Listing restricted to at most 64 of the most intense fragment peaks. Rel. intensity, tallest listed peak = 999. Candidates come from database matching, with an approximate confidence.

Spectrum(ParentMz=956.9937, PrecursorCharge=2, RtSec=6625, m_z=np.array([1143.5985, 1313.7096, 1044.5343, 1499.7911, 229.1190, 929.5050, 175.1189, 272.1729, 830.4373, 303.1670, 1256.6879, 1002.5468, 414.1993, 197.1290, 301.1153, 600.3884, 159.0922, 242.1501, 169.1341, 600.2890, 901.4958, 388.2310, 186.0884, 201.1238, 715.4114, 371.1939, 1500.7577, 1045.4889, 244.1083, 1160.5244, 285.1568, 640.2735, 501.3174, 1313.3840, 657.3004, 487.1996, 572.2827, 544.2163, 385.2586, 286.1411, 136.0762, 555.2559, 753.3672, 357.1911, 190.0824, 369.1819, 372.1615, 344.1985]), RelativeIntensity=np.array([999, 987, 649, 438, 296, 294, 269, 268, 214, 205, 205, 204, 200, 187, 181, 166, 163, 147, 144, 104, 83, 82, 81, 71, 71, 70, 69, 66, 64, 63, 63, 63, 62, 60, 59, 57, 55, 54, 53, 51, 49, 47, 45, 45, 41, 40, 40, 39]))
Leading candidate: LDGQWGIVDVDDVIAAAR (secure, 99%)
Chemical formula: C84H133N23O28 | Monoisotopic mass: 1911.9690 Da | Bond coverage: 14 of 17 | Measured neutral mass: 1911.973 Da | Order not fixed by the main ion series: L1-D2
What each peak is: 1143.60 = y11, 1313.71 = y13, 1044.53 = y10, 1499.79 = y14, 229.12 = b2, 929.51 = y9, 175.12 = y1, 830.44 = y8, 1256.69 = y12, 414.20 = b4, 301.12 = internal DGQ, 600.39 = y6, 159.09 = imm W, 388.23 = y4, 186.09 = internal GQ, 201.12 = a2, 715.41 = y7, 244.11 = internal WG, 640.27 = b6-NH3, 501.32 = y5, 657.30 = b6, 286.14 = b3, 357.19 = internal WGI

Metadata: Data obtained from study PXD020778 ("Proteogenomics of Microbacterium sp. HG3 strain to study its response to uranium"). The origin of the sample is Microbacterium sp. Experimental condition: strain: HG3. Digestion: trypsin. The mass spectrometer was Q Exactive HF.